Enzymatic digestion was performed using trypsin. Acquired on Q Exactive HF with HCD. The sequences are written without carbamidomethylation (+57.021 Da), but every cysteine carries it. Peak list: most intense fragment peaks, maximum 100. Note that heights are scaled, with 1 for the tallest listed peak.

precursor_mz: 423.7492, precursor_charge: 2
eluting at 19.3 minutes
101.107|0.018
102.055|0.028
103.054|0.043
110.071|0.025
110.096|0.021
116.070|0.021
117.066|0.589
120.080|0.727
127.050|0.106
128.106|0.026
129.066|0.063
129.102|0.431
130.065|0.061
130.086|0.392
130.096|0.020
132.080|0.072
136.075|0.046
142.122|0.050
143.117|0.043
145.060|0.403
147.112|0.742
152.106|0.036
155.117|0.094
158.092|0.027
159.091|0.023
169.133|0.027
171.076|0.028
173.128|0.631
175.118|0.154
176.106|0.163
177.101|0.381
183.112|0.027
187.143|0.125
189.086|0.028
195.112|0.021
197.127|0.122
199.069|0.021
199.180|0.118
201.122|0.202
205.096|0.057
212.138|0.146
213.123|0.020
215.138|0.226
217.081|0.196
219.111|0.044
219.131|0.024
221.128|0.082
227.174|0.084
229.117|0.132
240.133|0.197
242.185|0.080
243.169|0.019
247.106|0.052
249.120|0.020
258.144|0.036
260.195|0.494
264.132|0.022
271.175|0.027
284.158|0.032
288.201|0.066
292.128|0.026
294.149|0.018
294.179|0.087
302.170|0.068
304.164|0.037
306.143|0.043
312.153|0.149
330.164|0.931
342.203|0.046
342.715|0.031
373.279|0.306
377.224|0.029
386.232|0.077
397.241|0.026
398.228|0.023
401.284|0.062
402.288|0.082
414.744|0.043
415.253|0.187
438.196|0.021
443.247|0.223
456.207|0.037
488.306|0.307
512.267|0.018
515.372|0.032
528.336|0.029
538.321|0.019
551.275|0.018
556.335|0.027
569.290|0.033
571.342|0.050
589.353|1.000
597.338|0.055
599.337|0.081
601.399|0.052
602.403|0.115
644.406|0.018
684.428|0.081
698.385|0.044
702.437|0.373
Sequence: GSLTDLLK
Conf.: 99%
Calculated monoisotopic mass: 845.4858 Da; Cleavages seen: 6 of 7; Precursor neutral mass: 845.484 Da; Order taken from the database: G1-S2
Peak annotations: y5 (589.353) | int. LTD (330.164) | y1 (147.112) | int. SL-CO (173.128) | a2 (117.066) | y2 (260.195) | y1-H2O (129.102) | b2 (145.060) | y1-NH3 (130.086) | y6 (702.437) | y4 (488.306) | y3 (373.279) | int. LT (215.138) | int. LTDL (443.247) | int. SL (201.122) | b3-H2O (240.133) | int. TD (217.081) | int. LTD-H2O (312.153) | int. DL (229.117) | int. LT-CO (187.143) | int. LT-H2O (197.127) | int. LL-CO (199.180) | b2-H2O (127.050) | int. LL (227.174) | y6-H2O (684.428) | y2-H2O (242.185) | y7-H2O++ (386.232) | int. SLT (302.170) | y5-H2O (571.342) | int. DLL (342.203) | precursor-H2O++ (414.744) | b5-H2O (456.207) | b3 (258.144) | b6-H2O (569.290) | int. SLT-H2O (284.158) | y6-H2O++ (342.715) | int. TD-CO (189.086) | int. SL-H2O (183.112) | int. TD-H2O (199.069) | y2-NH3 (243.169) | Imm-K (101.107)